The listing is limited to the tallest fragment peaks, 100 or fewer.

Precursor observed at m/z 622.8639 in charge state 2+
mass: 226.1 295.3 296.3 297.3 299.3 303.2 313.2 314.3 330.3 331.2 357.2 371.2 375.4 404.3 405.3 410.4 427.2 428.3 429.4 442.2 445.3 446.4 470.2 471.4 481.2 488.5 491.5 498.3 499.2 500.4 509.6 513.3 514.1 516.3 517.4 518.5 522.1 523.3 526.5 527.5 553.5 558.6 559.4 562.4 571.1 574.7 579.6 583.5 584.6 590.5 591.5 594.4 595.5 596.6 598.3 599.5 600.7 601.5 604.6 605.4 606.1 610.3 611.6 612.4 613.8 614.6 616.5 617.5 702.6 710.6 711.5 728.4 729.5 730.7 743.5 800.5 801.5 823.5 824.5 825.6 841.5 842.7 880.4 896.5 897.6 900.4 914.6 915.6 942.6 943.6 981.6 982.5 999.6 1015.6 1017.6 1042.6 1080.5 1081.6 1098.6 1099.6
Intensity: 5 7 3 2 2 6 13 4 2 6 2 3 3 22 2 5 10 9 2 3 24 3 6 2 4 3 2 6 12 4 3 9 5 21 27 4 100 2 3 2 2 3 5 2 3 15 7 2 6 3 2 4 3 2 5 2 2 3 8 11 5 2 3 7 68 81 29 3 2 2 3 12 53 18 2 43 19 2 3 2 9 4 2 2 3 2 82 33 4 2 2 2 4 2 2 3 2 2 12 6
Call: SDKNAIVITGVK
Confidence: confident, 99%
Modified residues: none
Monoisotopic mass: 1243.7136 Da
Precursor mass error: -0.3 ppm
Bonds covered: 10 of 11
Source protein: Pilus assembly protein N-terminal domain-containing protein (DW011_25640, A0A0P0F8L0)
Species: Bacteroides thetaiotaomicron
Precursor neutral mass: 1243.713 Da
Order not fixed by the main ion series: S1-D2
Peak assignments:
313.2	b3-H2O
331.2	b3
404.3	y4
405.3	y4 M+1
427.2	b4-H2O
445.3	b4
446.4	b4 M+1
498.3	b5-H2O
499.2	b5-NH3
516.3	b5
517.4	y5
518.5	y5 M+1
522.1	y10^2
612.4	b6-NH3
613.8	precursor-H2O^2
616.5	y6
617.5	y6 M+1
728.4	b7
729.5	y7
730.7	y7 M+1
800.5	y8
801.5	y8 M+1
823.5	b8-H2O
824.5	b8-NH3
841.5	b8
842.7	b8 M+1
896.5	y9-H2O
914.6	y9
915.6	y9 M+1
942.6	b9
943.6	b9 M+1
981.6	b10-H2O
982.5	b10-NH3
999.6	b10
1042.6	y10
1081.6	b11-NH3
1098.6	b11
1099.6	b11 M+1

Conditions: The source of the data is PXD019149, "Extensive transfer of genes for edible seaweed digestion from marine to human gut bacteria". Biological source: Bacteroides thetaiotaomicron. Bacteroides thetaiotaomicron strain 3731 was grown on seaweed-derived carrageenan or galactose as the sole carbon source, in triplicate. Soluble, secreted and membrane proteomes were enriched and analysed by LC-MS/MS to find proteins used in seaweed polysaccharide degradation. Recorded for this sample: strain: 3731. The peptides come from proteins digested with trypsin. Fragmentation by CID; spectra measured on LTQ Orbitrap Classic. Fragments were measured at unit resolution, so match them within 0.5 m/z.